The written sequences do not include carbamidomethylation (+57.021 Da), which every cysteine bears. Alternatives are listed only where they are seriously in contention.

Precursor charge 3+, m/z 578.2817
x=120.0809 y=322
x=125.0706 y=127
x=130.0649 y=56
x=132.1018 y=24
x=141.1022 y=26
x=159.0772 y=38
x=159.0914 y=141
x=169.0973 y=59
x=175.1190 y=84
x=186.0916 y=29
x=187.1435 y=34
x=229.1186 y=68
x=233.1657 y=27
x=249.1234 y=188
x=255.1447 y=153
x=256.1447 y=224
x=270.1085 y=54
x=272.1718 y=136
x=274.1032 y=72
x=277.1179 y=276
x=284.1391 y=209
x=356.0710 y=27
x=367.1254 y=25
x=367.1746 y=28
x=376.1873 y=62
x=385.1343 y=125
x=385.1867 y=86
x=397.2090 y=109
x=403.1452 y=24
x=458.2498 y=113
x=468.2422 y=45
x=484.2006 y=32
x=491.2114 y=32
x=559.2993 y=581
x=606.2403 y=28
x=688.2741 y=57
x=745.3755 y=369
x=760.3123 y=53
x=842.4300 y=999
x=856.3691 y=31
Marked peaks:
175.1190  y1 +R
272.1718  y2 +P
458.2498  y3 +W
559.2993  y4 +T
745.3755  y5 +W
842.4300  y6 +P
277.1179  b2 +FE
376.1873  b3 +V
491.2114  b4 +D
606.2403  b5 +D
255.1447  y2-NH3
760.3123  b7-H2O
249.1234  a2
229.1186  internal-EV
256.1447  internal-PW-CO
284.1391  internal-PW
367.1746  internal-PWT-H2O
385.1867  internal-PWT
403.1452  internal-DDAT
120.0809  immonium F
159.0914  immonium W
Suggested sequence: FEVDDATLPWTWPR
ID confidence: 99%
Also possible: nothing close
Elemental formula: C82H113N19O23; Calculated monoisotopic mass: 1731.8257 Da; Precursor error: -1.4 ppm; Explained intensity: 81%; Cleavages seen: 10 of 13; Neutral mass: 1731.823 Da; Residues the ladder does not order: F1-E2, A6-L8

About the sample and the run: Organism: Verticillium dahliae JR2. Conditions of this sample: strain: JR2; material: mycelium; medium: potato dextrose medium; time: 5 days growth; extract: GFP-Trap pull-down eluate. The proteins were cleaved with trypsin. Note that the instrument was Q Exactive HF. Fragments with a clear isotope pattern were recalculated as singly charged ions.